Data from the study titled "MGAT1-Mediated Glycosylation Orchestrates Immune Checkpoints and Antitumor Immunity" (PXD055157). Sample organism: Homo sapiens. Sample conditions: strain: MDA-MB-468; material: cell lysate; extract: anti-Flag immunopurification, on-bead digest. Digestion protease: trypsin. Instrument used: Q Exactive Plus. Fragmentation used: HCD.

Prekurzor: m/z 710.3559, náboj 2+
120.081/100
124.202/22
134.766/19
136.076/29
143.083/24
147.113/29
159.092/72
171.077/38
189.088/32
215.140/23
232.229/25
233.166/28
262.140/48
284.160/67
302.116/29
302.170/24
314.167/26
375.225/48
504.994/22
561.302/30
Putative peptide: STLAEIEDWLDK
Chance of being right: 99%
Calculated monoisotopic mass: 1418.6929 Da
Error: +3.0 ppm
Protein: Myoferlin (MYOF, Q9NZM1)
Organism: Homo sapiens
Order not shown by the fragments: S1-T2, A4-D8
Peak identities:
120.081/100 unknown
124.202/22 unknown
134.766/19 unknown
136.076/29 unknown
143.083/24 unknown
147.113/29 y1
159.092/72 imm. W
171.077/38 b2-18
189.088/32 b2
215.140/23 internal-TL
232.229/25 unknown
233.166/28 unknown
262.140/48 y2
284.160/67 b3-18
302.116/29 internal-DW
302.170/24 b3
314.167/26 unknown
375.225/48 y3
504.994/22 unknown
561.302/30 y4